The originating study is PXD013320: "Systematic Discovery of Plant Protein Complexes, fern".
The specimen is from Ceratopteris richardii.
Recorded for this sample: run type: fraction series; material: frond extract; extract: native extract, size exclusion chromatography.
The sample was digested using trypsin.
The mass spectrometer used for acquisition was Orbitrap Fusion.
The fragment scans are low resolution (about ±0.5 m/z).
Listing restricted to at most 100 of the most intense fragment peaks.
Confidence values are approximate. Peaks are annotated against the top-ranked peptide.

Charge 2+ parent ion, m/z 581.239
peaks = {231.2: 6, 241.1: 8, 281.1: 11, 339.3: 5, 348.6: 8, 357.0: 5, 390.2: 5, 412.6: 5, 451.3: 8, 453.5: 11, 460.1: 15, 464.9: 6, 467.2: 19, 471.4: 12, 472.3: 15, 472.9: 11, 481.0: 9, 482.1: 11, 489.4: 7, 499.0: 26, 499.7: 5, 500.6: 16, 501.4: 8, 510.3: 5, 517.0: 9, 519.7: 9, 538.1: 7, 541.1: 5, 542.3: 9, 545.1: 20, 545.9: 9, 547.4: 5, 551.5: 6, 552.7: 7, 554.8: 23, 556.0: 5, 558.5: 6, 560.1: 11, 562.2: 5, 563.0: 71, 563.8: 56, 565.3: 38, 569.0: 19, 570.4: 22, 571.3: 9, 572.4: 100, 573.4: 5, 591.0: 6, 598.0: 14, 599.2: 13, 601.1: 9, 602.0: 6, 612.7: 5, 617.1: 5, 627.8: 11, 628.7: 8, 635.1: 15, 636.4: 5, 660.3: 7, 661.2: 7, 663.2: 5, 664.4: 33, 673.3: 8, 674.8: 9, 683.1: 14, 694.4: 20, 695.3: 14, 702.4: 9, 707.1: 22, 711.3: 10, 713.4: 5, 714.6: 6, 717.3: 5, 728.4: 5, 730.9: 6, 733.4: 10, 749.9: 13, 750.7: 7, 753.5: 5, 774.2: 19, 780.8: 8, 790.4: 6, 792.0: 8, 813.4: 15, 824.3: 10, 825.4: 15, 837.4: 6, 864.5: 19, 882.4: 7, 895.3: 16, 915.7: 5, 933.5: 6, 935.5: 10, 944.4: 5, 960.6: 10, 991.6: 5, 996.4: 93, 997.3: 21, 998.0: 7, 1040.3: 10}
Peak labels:
| m/z | ion |
|---|---|
| 572.4 | parent-H2O^2 |
| 996.4 | b9 |
| 997.3 | b9 iso1 |
| 467.2 | y4 |
| 281.1 | y2 |
| 824.3 | b7 |
| 711.3 | y6 |
| 451.3 | b4 |
| 562.2 | b5-H2O |
Potential peptides: {"HIAEEDEGDF": 0.85, "none of these": 0.15}
PTMs: none; Monoisotopic mass: 1160.4622 Da; Cleavages seen: 5 of 9; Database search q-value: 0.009